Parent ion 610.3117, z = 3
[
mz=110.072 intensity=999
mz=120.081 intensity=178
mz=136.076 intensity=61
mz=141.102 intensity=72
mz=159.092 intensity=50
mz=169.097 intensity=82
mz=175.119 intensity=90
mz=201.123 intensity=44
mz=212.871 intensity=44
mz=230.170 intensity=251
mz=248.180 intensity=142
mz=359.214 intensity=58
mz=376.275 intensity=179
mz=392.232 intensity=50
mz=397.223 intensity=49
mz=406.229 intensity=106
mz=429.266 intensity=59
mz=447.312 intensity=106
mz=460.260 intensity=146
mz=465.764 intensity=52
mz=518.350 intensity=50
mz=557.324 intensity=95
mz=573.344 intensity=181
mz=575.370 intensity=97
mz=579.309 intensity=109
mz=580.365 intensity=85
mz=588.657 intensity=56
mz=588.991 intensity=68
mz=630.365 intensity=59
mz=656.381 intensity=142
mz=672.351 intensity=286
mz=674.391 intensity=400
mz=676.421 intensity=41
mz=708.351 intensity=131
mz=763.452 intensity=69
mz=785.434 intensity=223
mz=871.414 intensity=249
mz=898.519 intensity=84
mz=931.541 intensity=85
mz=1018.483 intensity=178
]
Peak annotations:
ion	m/z
y1	175.119
y5	579.309
y6	708.351
y7	871.414
y8	1018.483
b1	359.214
b2	460.260
b3	573.344
b4	674.391
b5(2+)	406.229
b4-H2O	656.381
b5-H2O(2+)	397.223
immonium H	110.072
immonium F	120.081
immonium Y	136.076
cleaved tag	230.170
Peptide: (+229.16)-ETITHFYETTTTR [almost certain]
Molecular formula: C78[13C]4H126N19[15N]O27 | Precursor error: -4.0 ppm | Intensity explained: 60% | Cleavages seen: 9 of 12 | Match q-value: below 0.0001 | From protein: Nebulin (NEB, F6U1P4) | Location: 26-38 | Taxon: Equus caballus | Stretches of unproven order: none
Looks chimeric with: (+229.16)-GAAQNIIPASTGAAK(+229.16)/3 at m/z 610.02, with y1 376.275, b3 429.266, y2 447.312, y3 518.350, b4 557.324, y4 575.370, y5 676.421, y6 763.452, y8 931.541

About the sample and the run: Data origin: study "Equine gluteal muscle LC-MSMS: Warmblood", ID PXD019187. Sample from Equus caballus. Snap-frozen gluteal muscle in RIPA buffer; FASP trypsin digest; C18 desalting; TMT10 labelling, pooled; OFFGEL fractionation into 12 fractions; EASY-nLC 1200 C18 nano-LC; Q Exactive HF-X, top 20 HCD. Sample conditions: strain: Warmblood; material: gluteus medius muscle; mixed groups: myofibrillar myopathy and control horses in one TMT10 set; extract: RIPA buffer protein extract, tryptic peptides. The digest was prepared with trypsin.